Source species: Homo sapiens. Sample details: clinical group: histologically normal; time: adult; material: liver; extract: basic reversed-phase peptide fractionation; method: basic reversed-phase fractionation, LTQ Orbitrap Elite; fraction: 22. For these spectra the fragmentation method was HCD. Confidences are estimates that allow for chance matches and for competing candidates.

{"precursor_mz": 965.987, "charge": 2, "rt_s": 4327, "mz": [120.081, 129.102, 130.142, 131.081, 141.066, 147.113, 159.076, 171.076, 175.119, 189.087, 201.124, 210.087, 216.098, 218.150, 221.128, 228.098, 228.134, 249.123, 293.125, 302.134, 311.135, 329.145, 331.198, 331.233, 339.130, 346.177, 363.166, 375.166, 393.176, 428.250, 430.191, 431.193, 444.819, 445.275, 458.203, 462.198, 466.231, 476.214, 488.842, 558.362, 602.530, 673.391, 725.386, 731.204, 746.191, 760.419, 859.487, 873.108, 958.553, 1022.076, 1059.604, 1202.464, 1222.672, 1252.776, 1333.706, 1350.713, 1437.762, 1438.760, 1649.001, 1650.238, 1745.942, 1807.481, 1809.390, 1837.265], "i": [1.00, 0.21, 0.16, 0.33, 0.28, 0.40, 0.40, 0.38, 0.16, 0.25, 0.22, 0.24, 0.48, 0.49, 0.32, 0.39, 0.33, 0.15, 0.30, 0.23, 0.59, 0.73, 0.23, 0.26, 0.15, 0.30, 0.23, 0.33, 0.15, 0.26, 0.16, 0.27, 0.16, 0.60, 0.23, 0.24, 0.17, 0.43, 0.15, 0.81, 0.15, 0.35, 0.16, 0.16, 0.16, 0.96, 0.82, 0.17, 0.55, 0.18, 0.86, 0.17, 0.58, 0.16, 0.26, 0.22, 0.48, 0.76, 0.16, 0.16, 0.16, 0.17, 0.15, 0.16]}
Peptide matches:
1. GTSTFSQYTVVSDINLAK (firm, 99%)
PTMs: none | Calculated mass: 1929.9684 Da | From protein: All-trans-retinol dehydrogenase [NAD(+)] ADH4 (ADH4, P08319) | Position in protein: 148-165 | Neutral mass: 1929.959 Da
Annotation:
m/z 120.081: Imm-F
m/z 760.419: y7
m/z 1059.604: y10
m/z 859.487: y8
m/z 558.362: y5
m/z 1438.760: y13 M+1
m/z 329.145: b4-H2O
m/z 445.275: y4
m/z 1222.672: y11
m/z 958.553: y9
m/z 218.150: y2
m/z 216.098: int. SQ
m/z 1437.762: y13
m/z 476.214: b5-H2O
m/z 147.113: y1
m/z 159.076: b2
m/z 228.098: b3-H2O
m/z 171.076: int. TS-H2O
m/z 673.391: y6
m/z 375.166: int. QYT-H2O
m/z 228.134: int. IN
m/z 131.081: a2
m/z 221.128: int. TF-CO
m/z 141.066: b2-H2O
m/z 1333.706: y12-NH3
m/z 331.233: y3
m/z 428.250: y4-NH3
m/z 189.087: int. TS
m/z 302.134: int. VSD
m/z 363.166: int. FSQ
m/z 1350.713: y12
m/z 201.124: y2-NH3
m/z 129.102: y1-H2O
m/z 430.191: int. SDIN
m/z 249.123: int. TF
m/z 393.176: int. QYT